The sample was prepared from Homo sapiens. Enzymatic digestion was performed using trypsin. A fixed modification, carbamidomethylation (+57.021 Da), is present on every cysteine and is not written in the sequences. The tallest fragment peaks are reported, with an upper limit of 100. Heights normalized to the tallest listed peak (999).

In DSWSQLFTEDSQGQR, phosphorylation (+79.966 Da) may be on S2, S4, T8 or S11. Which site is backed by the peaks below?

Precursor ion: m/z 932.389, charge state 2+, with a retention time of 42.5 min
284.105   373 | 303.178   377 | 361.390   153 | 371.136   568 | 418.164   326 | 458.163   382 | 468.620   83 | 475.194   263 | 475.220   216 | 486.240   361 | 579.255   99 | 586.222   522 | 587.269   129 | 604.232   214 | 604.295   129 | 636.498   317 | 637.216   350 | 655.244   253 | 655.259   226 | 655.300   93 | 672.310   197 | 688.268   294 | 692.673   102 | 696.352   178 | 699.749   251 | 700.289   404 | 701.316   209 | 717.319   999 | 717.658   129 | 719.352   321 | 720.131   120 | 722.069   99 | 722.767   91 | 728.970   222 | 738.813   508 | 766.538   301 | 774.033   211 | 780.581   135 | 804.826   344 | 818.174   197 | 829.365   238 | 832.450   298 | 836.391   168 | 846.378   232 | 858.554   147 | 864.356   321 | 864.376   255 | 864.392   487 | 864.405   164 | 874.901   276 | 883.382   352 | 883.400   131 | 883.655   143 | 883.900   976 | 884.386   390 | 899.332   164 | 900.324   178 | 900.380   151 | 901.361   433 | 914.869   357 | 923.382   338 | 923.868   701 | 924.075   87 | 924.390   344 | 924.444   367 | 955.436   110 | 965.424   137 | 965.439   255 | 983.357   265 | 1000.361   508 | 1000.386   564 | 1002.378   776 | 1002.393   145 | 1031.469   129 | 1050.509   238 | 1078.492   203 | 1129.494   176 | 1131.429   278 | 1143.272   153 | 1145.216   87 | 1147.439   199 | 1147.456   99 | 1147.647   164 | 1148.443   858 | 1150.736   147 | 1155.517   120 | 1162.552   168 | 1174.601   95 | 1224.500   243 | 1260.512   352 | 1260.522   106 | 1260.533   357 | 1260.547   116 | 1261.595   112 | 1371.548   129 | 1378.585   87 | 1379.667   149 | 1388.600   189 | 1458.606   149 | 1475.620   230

Putting the modification on S11 matches y5 at 655.259, y7 at 899.332 and b8 at 965.439; putting it on T8 does not. Supporting ion data: b6 at 717.319, b7 at 864.392 and y8 at 1000.361. Fit: S11, not S4. The signal assigned to b6 at 717.319, b7 at 864.392 and y8 at 1000.361 is compatible with S11 and not with S2. With the modification at S11, the peptide reads DSWSQLFTEDS[+79.9663]QGQR.

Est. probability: 90%
Interpreted peaks: 303.178 is y2 | 655.259 is y5 | 899.332 is y7 | 1000.361 is y8 | 1147.439 is y9 | 1260.522 is y10 | 1388.600 is y11 | 1475.620 is y12 | 604.232 is b5 | 717.319 is b6 | 864.392 is b7 | 965.439 is b8 | 672.310 is y6-H3PO4 | 983.357 is y8-NH3 | 1162.552 is y10-H3PO4 | 1371.548 is y11-NH3 | 1458.606 is y12-NH3 | 371.136 is b3-H2O | 458.163 is b4-H2O | 586.222 is b5-H2O | 700.289 is b6-NH3 | 846.378 is b7-H2O | 836.391 is a7 | 883.400 is p-H3PO4 2+ | 923.382 is p-H2O 2+ | 923.868 is p-NH3 2+